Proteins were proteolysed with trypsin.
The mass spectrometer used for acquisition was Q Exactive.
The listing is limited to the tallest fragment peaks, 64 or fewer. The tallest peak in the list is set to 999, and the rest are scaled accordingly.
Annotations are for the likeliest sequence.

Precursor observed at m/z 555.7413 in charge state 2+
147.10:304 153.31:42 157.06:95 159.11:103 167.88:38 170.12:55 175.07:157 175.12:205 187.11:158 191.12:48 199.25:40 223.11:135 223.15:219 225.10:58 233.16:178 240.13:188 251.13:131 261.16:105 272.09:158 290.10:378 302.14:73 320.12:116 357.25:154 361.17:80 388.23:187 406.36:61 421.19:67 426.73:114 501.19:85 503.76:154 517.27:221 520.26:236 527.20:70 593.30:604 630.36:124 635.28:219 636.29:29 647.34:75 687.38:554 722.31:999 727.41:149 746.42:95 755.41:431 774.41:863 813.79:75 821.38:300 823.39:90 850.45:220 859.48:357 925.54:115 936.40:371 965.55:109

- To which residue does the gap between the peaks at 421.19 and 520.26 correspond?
  Measured gap 99.07 versus residue mass 99.07: a match to valine (V).

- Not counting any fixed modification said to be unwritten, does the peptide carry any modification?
  None to report.

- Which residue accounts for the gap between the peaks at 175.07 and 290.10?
  The match is aspartate (D): gap 115.03, residue mass 115.03.

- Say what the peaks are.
  y1 +R = 175.12, y3 +MD = 421.19, y4 +V = 520.26, y5 +D = 635.28, y6 +S = 722.31, y7 +V = 821.38, y8 +D = 936.40, b2 +SS = 175.07, b3 +D = 290.10, b2-H2O = 157.06, b3-H2O = 272.09, int. SDV = 302.14

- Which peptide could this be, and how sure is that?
  SSDVSDVMDR
Posterior probability: 0.99
Alternative assignments: none

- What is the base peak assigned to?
  For m/z 722.31, the assignment is y6: the last 6 residues (SDVMDR), charge 1+.

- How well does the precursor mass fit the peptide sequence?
  m/z (calc) = 555.7402; error = +1.9 ppm.

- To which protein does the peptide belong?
  Uncharacterized protein T1G12.19 (T1G12.19, Q9CA03), residues 874 to 883 (shared; other genes: 5).

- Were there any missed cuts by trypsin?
  Missed sites: 0.